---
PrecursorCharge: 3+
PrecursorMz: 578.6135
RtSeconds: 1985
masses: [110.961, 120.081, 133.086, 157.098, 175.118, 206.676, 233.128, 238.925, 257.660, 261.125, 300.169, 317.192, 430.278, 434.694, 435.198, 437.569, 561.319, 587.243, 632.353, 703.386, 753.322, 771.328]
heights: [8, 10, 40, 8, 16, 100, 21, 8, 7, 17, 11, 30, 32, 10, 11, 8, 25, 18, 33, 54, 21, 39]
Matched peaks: y7 703.386, b7 771.328, y6 632.353, y4 430.278, y3 317.192, y5 561.319, internal-PY-CO 233.128, b7-H2O 753.322, b5 587.243, internal-PY 261.125, y1 175.118, y3-NH3 300.169, b8(2+) 434.694
Proposed peptides:
1. ADRDEPSPYAAMLAAR	99%
Error: -0.9 ppm | Backbone bonds with an ion: 9 of 15 | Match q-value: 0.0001 | Taxon: Pyrococcus furiosus | Observed mass: 1732.819 Da | Order not shown by the fragments: A1-E5, P6-S7

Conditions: Species sampled: Pyrococcus furiosus. Structure-function study of archaeal RNA polymerase and Spt4/5 in Pyrococcus furiosus. Affinity purification-mass spectrometry compared His-tagged RNA polymerase (rpoD-tagged strain) pulldowns with a His-tag-only control strain to identify interacting proteins, four replicates each. Recorded for this sample: material: His-tag affinity eluate from cell lysate; genotype: His-tagged rpoD (RNA polymerase subunit D); treatment: pulldown bait: His-tagged RNA polymerase; time: 12 hours growth; medium: half-strength SME with yeast extract, peptone, pyruvate; setting: 95 °C, anaerobic. enzyme=trypsin. Data acquired on Q Exactive HF.